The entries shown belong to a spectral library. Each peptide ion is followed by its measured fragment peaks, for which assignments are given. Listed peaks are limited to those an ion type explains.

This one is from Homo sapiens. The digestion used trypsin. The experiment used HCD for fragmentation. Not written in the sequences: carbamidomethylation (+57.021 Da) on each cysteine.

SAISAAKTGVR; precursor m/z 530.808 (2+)
131.082(0.13) a2;
159.076(0.16) b2;
173.129(0.01) internal-IS-CO;
175.119(0.10) y1;
200.140(0.02) internal-AK;
201.123(0.03) internal-IS;
272.159(0.15) b3;
331.206(0.05) y3;
341.182(0.03) b4-H2O;
351.715(0.04) y7^2;
359.191(0.05) b4;
386.226(0.03) y8-H2O^2;
395.232(0.45) y8^2;
412.218(0.03) b5-H2O;
430.223(0.03) b5;
432.257(0.21) y4;
451.773(0.44) y9^2;
487.290(0.09) y10^2;
521.799(0.10) precursor-H2O^2;
560.350(0.23) y5;
631.386(0.36) y6;
702.422(0.36) y7;
789.453(1.00) y8;
902.541(0.20) y9
Estimated confidence: very high, 99%

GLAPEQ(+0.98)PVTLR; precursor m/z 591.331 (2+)
102.055(0.08) imm E;
141.102(0.08) internal-AP-CO;
143.118(0.46) a2;
158.092(0.02) y1-NH3;
169.097(0.07) internal-AP;
169.133(0.02) internal-PV-CO;
171.113(0.74) b2;
173.128(0.13) internal-VT-CO;
175.119(0.22) y1;
197.129(0.10) internal-PV;
199.107(0.23) internal-PE-CO;
201.124(0.07) internal-VT;
215.137(0.02) internal-TL;
224.139(0.02) b3-H2O;
227.102(0.45) internal-PE;
242.150(0.17) b3;
288.203(0.03) y2;
293.189(0.02) y5^2;
298.138(0.05) internal-APE;
356.144(0.28) internal-PEQ(+0.98);
389.249(0.05) y3;
427.182(0.03) internal-APEQ(+0.98);
461.753(0.07) y8-H2O^2;
470.758(1.00) y8^2;
506.278(0.10) y9^2;
568.342(0.02) y5-NH3;
585.371(0.79) y5;
714.414(0.45) y6;
843.458(0.26) y7;
940.509(0.66) y8
Estimated confidence: very high, 99%

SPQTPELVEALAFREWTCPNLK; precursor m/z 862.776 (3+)
101.071(0.55) imm Q;
120.081(0.24) imm F;
129.102(0.11) y1-H2O;
147.112(0.09) y1;
157.097(0.27) a2;
167.082(0.06) b2-H2O;
185.092(0.38) b2;
260.196(0.07) y2;
295.140(0.14) b3-H2O;
313.151(0.13) b3;
327.167(0.08) internal-PQT;
340.186(0.09) internal-PEL;
386.203(0.05) a4;
396.187(0.17) b4-H2O;
414.198(0.36) b4;
471.295(0.18) y4;
803.409(0.05) y13^2;
833.760(0.12) y21^3;
856.769(0.15) precursor-H2O^3;
867.937(0.09) y14^2;
917.476(0.11) y15^2;
974.018(0.10) y16^2;
1038.536(0.07) y17^2;
1039.040(0.10) y17^2 13C;
1078.550(0.07) y18-NH3^2;
1087.059(1.00) y18^2;
1137.583(0.32) y19^2;
1193.099(0.09) y20-NH3^2;
1201.616(0.12) y20^2
Estimated confidence: very high, 99%

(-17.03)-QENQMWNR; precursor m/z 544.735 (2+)
112.087(0.02) imm R-NH3;
159.091(0.04) imm W;
175.119(0.31) y1;
213.086(0.08) a2;
223.071(0.02) b2-H2O;
241.081(0.16) b2;
243.109(0.18) internal-NQ;
272.135(0.15) y2-NH3;
289.162(0.64) y2;
327.129(0.04) a3;
337.113(0.09) b3-H2O;
355.124(0.29) b3;
372.151(0.31) internal-ENQ;
455.188(0.02) a4;
458.212(0.09) y3-NH3;
465.172(0.05) b4-H2O;
466.156(0.23) b4-NH3;
475.241(1.00) y3;
483.183(0.53) b4;
536.221(0.07) precursor-NH3^2;
589.253(0.04) y4-NH3;
597.198(0.05) b5-NH3;
606.281(0.68) y4;
614.225(0.09) b5;
717.309(0.13) y5-NH3;
734.343(0.13) y5;
783.270(0.02) b6-NH3;
800.299(0.02) b6;
831.359(0.02) y6-NH3;
848.384(0.02) y6
Estimated confidence: very high, 99%

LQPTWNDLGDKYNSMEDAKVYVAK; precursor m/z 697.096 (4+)
200.140(0.18) y2-H2O;
201.124(0.14) y2-NH3;
214.156(0.12) a2;
218.150(0.47) y2;
225.123(0.61) b2-NH3;
242.150(1.00) b2;
317.219(0.28) y3;
389.744(0.16) y7^2;
416.155(0.19) internal-WND;
480.283(0.47) y4;
499.233(0.12) internal-PTWN;
577.301(0.11) y10^2;
579.352(0.37) y5;
614.256(0.45) internal-PTWND;
707.446(0.19) y6;
727.345(0.11) internal-PTWNDL;
759.373(0.13) y13^2;
778.493(0.27) y7;
782.705(0.15) y20^3;
848.743(0.24) y22^3;
849.077(0.45) y22^3 13C;
893.520(0.33) y8;
909.452(0.21) y16^2;
957.479(0.13) y17-NH3^2;
965.985(0.21) y17^2;
966.495(0.28) y17^2 13C;
1022.560(0.40) y9;
1080.527(0.26) y19^2;
1173.557(0.19) y20^2;
1240.627(0.22) y11;
1354.670(0.24) y12;
1517.731(0.17) y13
Estimated confidence: very high, 99%